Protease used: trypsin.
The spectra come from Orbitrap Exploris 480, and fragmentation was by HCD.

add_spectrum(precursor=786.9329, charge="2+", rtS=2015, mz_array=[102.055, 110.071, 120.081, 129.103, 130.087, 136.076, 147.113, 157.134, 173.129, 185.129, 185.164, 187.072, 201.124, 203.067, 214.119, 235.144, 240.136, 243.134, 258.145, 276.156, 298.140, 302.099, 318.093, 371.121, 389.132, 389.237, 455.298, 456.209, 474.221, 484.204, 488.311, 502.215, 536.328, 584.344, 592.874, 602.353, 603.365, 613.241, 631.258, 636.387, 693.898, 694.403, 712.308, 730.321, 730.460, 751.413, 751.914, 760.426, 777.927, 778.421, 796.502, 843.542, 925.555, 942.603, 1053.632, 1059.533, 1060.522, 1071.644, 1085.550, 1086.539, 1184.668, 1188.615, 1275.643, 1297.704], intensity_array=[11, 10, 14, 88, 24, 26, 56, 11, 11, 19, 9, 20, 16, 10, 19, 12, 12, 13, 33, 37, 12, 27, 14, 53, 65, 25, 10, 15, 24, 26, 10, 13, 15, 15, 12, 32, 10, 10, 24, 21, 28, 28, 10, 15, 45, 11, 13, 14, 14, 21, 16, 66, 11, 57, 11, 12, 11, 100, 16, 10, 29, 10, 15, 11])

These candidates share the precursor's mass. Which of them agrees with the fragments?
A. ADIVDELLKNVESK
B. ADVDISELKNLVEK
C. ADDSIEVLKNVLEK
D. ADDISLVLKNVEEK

ADDSIEVLKNVLEK, choice C.

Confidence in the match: 99%
Ion assignments: E immonium = 102.055 | y1-H2O = 129.103 | y1-NH3 = 130.087 | y1 = 147.113 | int. SI-CO = 173.129 | b2 = 187.072 | int. SI = 201.124 | int. DS = 203.067 | int. NV = 214.119 | int. IE = 243.134 | y2-H2O = 258.145 | y2 = 276.156 | b3 = 302.099 | int. DDS = 318.093 | b4-H2O = 371.121 | b4 = 389.132 | y3 = 389.237 | int. VLKN = 455.298 | a5 = 474.221 | b5-H2O = 484.204 | y4 = 488.311 | b5 = 502.215 | y9 2+ = 536.328 | y5-H2O = 584.344 | y10 2+ = 592.874 | y5 = 602.353 | b6 = 631.258 | y11 2+ = 636.387 | y12 2+ = 693.898 | y12 2+ M+1 = 694.403 | b7 = 730.321 | y13 2+ = 751.413 | y13 2+ M+1 = 751.914 | parent-H2O 2+ = 777.927 | parent-NH3 2+ = 778.421 | y8 = 942.603 | y9-H2O = 1053.632 | y9 = 1071.644 | b10 = 1085.550 | b12 = 1297.704